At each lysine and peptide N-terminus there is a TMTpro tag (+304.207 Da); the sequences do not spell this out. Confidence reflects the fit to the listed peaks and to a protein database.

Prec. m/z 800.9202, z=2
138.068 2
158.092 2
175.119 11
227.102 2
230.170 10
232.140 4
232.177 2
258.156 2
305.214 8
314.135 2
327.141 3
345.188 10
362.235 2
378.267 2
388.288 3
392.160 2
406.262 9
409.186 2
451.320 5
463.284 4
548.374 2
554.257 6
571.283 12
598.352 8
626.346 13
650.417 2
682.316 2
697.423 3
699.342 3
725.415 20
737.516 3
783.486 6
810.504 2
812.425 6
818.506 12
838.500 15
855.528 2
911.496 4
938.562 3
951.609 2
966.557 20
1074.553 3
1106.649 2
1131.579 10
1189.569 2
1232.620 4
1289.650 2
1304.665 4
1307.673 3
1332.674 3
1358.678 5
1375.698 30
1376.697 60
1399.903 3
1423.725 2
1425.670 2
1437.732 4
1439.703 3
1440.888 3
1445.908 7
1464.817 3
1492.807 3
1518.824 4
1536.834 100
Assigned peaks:
- 158.092: y1-NH3
- 175.119: y1
- 258.156: y2-CH4SO
- 305.214: cleaved tag
- 314.135: int(PES)
- 345.188: y3-CH4SO
- 378.267: a1
- 392.160: y3-NH3
- 406.262: b1
- 409.186: y3
- 463.284: b2
- 571.283: y5-CH4SO
- 598.352: a3
- 626.346: b3
- 697.423: a4
- 699.342: y6-CH4SO
- 725.415: b4
- 810.504: a5
- 812.425: y7-CH4SO
- 838.500: b5
- 911.496: y8-CH4SO
- 938.562: a6
- 966.557: b6
- 1074.553: y9-CH4SO
- 1131.579: y10-CH4SO
Top hit: TGYVLQPESM(ox)R
Estimated confidence: 99%
Modified residues: oxidation on M10
Matched intensity: 35%
Cleavages seen: 8 of 10
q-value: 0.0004
Protein: 1-phosphatidylinositol 4,5-bisphosphate phosphodiesterase gamma-2 (Plcg2, Q8CIH5)
Location: 1034-1044
Protein's organism: Mus musculus
Measured neutral mass: 1599.826 Da

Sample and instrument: The biological source of the sample is Mus musculus. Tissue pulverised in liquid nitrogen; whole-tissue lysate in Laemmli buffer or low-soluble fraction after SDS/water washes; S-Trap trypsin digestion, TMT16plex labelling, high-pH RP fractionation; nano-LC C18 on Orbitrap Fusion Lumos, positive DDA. Sample details: strain: C57BL/6J; genotype: wild type; mixed in run: ages 6, 15, 24 and 30 months. Proteins were subjected to digestion with trypsin. Recorded on Orbitrap Fusion Lumos.